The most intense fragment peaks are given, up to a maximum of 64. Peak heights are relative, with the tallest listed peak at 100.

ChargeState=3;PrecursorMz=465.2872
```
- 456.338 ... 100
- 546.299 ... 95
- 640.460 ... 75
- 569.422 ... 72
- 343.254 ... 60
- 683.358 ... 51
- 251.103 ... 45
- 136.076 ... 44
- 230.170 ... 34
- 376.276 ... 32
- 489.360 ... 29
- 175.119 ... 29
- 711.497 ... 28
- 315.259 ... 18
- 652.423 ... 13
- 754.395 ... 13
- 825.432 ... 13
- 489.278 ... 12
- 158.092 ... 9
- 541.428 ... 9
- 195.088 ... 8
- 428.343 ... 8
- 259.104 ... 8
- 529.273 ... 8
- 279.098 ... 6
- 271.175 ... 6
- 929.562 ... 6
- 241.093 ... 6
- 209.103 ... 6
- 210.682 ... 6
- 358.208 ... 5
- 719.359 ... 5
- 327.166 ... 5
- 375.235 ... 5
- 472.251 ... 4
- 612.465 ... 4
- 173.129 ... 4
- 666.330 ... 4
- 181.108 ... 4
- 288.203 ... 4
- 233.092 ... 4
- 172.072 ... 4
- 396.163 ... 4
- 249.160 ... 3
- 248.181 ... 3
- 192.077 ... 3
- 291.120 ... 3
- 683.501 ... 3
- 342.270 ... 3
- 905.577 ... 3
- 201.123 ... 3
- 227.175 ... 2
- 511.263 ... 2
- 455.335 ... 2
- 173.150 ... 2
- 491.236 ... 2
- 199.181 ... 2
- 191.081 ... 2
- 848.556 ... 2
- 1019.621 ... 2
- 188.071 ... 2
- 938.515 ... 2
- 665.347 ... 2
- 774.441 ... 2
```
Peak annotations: y1 +R (175.12); y2 +L (288.20); y3 +S (375.24); y4 +N (489.28); y5 +G (546.30); y6 +H (683.36); y7 +A (754.40); y8 +A (825.43); y9 +I (938.52); b1 +[+229.1629]-I (343.25); b2 +L (456.34); b3 +I (569.42); b4 +A (640.46); b5 +A (711.50); b6 +H (848.56); b7 +G (905.58); b8 +N (1019.62); y1-NH3 (158.09); y2-NH3 (271.18); y3-NH3 (358.21); y4-NH3 (472.25); y5-NH3 (529.27); y6-H2O (665.35); y6-NH3 (666.33); a1 (315.26); a2 (428.34); a3 (541.43); a4 (612.47); a5 (683.50); internal GN (172.07); internal SL-CO (173.13); internal AH-CO (181.11); internal HG (195.09); internal LI-CO (199.18); internal SL (201.12); internal AH (209.10); internal LI (227.18); internal GNS-H2O (241.09); internal GNS (259.10); internal HGNS (396.16); tag ion (230.17)
Call: [+229.1629]-ILIAAHGNSLR (confidence 99%)
Modified residues: a TMT 6/10/11-plex tag on the N-terminus
Chemical formula: C59[13C]4H109N18[15N]O16
Error: -0.5 ppm
Explained intensity: 76%
Measured neutral mass: 1392.840 Da

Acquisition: Sample details: organism: Eulimnogammarus verrucosus; material: whole body; mixed conditions: heat shock (24.6 °C, 24 h), control 6 °C before and after exposition, pooled reference. The proteins were cleaved with trypsin. Acquisition was done on Q Exactive. Where isotope peaks gave a fragment's charge, it was converted to its singly charged m/z.